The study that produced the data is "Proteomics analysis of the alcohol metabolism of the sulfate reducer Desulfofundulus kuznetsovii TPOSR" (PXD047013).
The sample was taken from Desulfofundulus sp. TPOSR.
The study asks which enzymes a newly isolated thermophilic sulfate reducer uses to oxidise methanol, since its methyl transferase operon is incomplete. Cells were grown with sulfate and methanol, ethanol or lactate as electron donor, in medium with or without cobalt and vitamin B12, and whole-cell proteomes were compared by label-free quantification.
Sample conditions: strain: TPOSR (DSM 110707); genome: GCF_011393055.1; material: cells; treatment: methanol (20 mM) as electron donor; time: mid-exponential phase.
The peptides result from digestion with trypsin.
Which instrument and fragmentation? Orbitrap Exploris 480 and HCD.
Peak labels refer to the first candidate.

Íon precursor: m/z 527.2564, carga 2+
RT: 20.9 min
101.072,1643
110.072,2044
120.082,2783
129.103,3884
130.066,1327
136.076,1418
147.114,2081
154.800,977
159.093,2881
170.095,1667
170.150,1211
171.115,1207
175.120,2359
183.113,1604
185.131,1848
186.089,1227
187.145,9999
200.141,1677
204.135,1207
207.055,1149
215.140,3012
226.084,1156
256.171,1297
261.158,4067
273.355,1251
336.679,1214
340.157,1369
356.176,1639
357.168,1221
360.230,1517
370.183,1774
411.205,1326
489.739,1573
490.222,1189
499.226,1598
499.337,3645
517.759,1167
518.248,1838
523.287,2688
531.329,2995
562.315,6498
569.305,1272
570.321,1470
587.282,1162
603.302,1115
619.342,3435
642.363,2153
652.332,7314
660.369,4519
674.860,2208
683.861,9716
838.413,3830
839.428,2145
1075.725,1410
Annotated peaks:
147.114  y1
204.135  y2
261.158  y3
360.230  y4
523.287  y5
652.332  y6
838.413  y7
129.103  y1-H2O
489.739  y9-H2O++
518.248  precursor-H2O++
136.076  immonium Y
159.093  immonium W
Assignment: GGTWEYVGGK (confidence 0.99)
Calculated mass: 1052.4927 Da | Intensity explained: 26% | Cleavages seen: 7 of 9 | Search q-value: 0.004 | From protein: SLH domain-containing protein (GFC01_14785, A0A6N7ITW9) | Residues: 371-380 | Observed mass: 1052.498 Da | Peptide ends: one end was not made by the enzyme